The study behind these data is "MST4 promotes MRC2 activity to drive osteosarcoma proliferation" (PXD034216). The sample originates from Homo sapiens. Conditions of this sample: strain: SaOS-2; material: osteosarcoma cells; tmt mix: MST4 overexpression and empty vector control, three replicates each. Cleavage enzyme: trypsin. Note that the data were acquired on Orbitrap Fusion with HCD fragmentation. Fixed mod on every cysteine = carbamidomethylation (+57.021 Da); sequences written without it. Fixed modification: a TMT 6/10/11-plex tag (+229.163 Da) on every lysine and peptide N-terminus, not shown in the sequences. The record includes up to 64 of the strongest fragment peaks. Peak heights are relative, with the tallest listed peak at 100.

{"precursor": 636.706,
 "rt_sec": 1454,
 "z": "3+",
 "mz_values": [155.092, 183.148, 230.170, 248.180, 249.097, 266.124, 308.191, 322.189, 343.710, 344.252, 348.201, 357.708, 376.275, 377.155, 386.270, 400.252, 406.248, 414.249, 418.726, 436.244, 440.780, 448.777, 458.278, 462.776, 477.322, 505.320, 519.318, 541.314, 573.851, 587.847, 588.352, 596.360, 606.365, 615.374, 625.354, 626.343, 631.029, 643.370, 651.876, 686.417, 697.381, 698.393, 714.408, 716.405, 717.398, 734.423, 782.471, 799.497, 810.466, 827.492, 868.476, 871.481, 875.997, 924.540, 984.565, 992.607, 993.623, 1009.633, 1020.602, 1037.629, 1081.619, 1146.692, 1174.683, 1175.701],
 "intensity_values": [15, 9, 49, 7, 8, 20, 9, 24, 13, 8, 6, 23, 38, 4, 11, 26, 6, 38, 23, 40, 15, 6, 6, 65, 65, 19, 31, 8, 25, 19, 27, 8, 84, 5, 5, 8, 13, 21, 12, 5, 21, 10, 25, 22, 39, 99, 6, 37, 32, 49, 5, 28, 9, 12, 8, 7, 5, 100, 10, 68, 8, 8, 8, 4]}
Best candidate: RQEALPLHQETK
Probability: 99%
Chemical formula: C78[13C]8H144N22[15N]2O24 | Intensity explained: 81% | Bond coverage: 10 of 11 | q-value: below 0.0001 | From protein: Kinectin (KTN1, Q86UP2) | Protein positions: 190-201 | Species: Homo sapiens | Measured neutral mass: 1907.096 Da
Identified fragments:
- y(1), 376.275
- y(2), 477.322
- y(3), 606.365
- y(4), 734.423
- y(5), 871.481
- y(5)²⁺, 436.244
- y(6), 984.565
- y(7), 1081.619
- y(7)²⁺, 541.314
- b(1), 386.270
- b(3), 643.370
- b(3)²⁺, 322.189
- b(4), 714.408
- b(4)²⁺, 357.708
- b(5), 827.492
- b(5)²⁺, 414.249
- b(6), 924.540
- b(6)²⁺, 462.776
- b(7), 1037.629
- b(7)²⁺, 519.318
- b(8), 1174.683
- b(8)²⁺, 587.847
- b(9)²⁺, 651.876
- y(3)-H2O, 588.352
- y(4)-NH3, 717.398
- b(3)-NH3, 626.343
- b(4)-NH3, 697.381
- b(5)-NH3, 810.466
- b(7)-NH3, 1020.602
- a(3), 615.374
- a(4), 686.417
- a(5), 799.497
- a(7), 1009.633
- a(8), 1146.692
- precursor-NH3³⁺, 631.029
- internal HQ, 266.124
- internal PLH, 348.201
- cleaved tag, 230.170